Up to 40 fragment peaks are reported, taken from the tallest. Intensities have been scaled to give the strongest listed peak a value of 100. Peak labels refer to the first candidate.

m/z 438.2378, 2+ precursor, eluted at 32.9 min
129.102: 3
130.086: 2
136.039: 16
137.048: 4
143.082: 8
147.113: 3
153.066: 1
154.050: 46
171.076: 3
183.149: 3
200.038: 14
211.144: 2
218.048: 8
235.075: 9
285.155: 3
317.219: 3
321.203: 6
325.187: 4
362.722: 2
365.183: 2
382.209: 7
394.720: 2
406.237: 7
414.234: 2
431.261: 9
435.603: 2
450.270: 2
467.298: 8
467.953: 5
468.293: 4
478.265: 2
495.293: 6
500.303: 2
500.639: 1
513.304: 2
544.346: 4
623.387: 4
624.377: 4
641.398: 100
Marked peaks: y1-H2O at 129.10, y1-NH3 at 130.09, y1 at 147.11, b2-CH4SO at 171.08, internal-PL-CO at 183.15, internal-PL at 211.14, b2 at 235.08, internal-LNG at 285.16, y3 at 317.22, y6++ at 321.20, internal-PLN at 325.19, y7-CH4SO++ at 362.72, internal-PLNG at 382.21, y7++ at 394.72, prec-CH4SO++ at 406.24, y4-NH3 at 414.23, y4 at 431.26, internal-PLNGL at 495.29, y5 at 544.35, y6-NH3 at 624.38, y6 at 641.40
Peptide matches:
1) SM(ox)PLNGLK, near certain
Calculated mass: 874.4582 Da
Precursor error: +3.2 ppm
Protein's organism: Homo sapiens
Precursor neutral mass: 874.461 Da

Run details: The biological material was derived from Homo sapiens. The data were collected using HCD fragmentation.